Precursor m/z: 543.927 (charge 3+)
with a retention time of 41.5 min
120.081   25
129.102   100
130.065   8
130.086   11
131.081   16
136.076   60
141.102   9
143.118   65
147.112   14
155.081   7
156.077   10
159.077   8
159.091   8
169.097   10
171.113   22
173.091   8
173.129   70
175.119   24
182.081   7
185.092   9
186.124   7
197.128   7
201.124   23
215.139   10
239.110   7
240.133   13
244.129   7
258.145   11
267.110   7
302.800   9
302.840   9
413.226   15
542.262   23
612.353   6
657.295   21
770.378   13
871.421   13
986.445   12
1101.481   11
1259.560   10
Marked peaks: a2 143.118; b2 171.113; y1 175.119; b3-H2O 240.133; b3 258.145; y3 413.226; y4 542.262; y5 657.295; y6 770.378; y7 871.421; y8 986.445; y9 1101.481; y11 1259.560
Top hit: GISISADDTLDEHTR, probability 0.99
PTMs: none | Chemical formula: C66H108N20O28 | Theoretical neutral mass: 1628.7642 Da | Bond coverage: 11 of 14 | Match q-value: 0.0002 | Observed mass: 1628.759 Da

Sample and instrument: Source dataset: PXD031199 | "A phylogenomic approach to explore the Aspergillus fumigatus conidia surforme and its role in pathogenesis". The sample: material: conidial surface peptides (trypsin shaving); medium: potato dextrose agar. The digestion used trypsin. The data come from Q Exactive HF.